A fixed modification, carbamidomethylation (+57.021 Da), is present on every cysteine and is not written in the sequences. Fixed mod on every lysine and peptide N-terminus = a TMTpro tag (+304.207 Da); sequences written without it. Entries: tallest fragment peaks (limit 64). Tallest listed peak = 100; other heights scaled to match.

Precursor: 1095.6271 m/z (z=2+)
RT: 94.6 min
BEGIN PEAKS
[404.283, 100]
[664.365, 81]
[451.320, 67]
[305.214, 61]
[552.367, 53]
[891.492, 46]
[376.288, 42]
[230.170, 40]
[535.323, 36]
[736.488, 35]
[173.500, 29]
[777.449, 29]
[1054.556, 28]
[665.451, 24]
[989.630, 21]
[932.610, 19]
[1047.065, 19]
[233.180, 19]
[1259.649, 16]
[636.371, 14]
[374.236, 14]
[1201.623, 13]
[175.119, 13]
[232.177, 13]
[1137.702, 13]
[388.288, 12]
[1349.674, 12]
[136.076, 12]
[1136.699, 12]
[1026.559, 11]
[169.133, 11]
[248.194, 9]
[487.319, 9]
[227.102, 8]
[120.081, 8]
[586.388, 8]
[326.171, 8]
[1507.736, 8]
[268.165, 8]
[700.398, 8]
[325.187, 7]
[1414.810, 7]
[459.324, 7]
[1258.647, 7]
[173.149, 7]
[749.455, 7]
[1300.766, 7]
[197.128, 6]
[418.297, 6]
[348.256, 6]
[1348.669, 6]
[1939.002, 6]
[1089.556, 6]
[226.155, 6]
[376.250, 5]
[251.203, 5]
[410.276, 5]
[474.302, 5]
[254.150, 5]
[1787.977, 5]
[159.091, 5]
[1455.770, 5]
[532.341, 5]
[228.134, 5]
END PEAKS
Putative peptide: VMEINYFGPVALTK - 99%
Explained intensity: 69% | Protein: Dehydrogenase/reductase SDR family member 7B (Dhrs7b, Q5RJY4) | Location: 162-175 | Measured neutral mass: 2189.240 Da | Stretches of unproven order: P9-V10
Interpreted peaks:
m/z 120.081: F immonium
m/z 136.076: Y immonium
m/z 169.133: internal PV-CO
m/z 197.128: internal PV
m/z 228.134: internal IN
m/z 254.150: internal GPV
m/z 268.165: internal PVA
m/z 305.214: tag ion
m/z 325.187: internal GPVA
m/z 376.288: a1
m/z 404.283: b1
m/z 451.320: y1
m/z 535.323: b2
m/z 552.367: y2
m/z 636.371: a3
m/z 664.365: b3
m/z 665.451: y3
m/z 736.488: y4
m/z 749.455: a4
m/z 777.449: b4
m/z 891.492: b5
m/z 932.610: y6
m/z 989.630: y7
m/z 1026.559: a6
m/z 1054.556: b6
m/z 1136.699: y8
m/z 1137.702: y8 iso1
m/z 1201.623: b7
m/z 1258.647: b8

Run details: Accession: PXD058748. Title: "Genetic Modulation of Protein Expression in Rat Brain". Derived from Rattus norvegicus. Sample details: material: whole brain. The protease used was trypsin. Peptides were fragmented with HCD and the spectra were recorded on Orbitrap Fusion.